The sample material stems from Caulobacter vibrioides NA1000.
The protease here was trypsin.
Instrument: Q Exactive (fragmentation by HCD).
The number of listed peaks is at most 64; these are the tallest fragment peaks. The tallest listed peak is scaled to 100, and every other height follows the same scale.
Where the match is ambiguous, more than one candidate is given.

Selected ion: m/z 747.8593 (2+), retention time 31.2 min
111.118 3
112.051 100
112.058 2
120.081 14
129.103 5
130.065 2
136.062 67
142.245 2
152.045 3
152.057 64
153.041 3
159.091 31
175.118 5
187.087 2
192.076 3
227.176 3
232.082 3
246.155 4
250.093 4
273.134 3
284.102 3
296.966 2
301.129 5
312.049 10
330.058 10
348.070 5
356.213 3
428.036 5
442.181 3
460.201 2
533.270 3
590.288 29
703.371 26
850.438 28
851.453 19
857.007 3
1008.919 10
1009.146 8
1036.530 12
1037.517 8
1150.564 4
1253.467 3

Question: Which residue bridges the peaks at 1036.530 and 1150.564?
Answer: The residue matching the gap of 114.034 is asparagine (N), residue mass 114.043.

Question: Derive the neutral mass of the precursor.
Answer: Using (m/z − 1.00728) × 2, the mass is 1493.704 Da.

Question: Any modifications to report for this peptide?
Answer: No modifications to list.

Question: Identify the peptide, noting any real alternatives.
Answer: ASWNWFLGSAEAR
Reliability: 0.99

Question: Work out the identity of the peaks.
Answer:
imm F: 120.08
imm W: 159.09
y1: 175.12
y2: 246.16
y5: 533.27
y6: 590.29
y7: 703.37
y8: 850.44
y9: 1036.53
y10: 1150.56

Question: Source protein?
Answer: Acetyltransferase (CCNA_01531, A0A0H3C9M8), residues 79 to 91.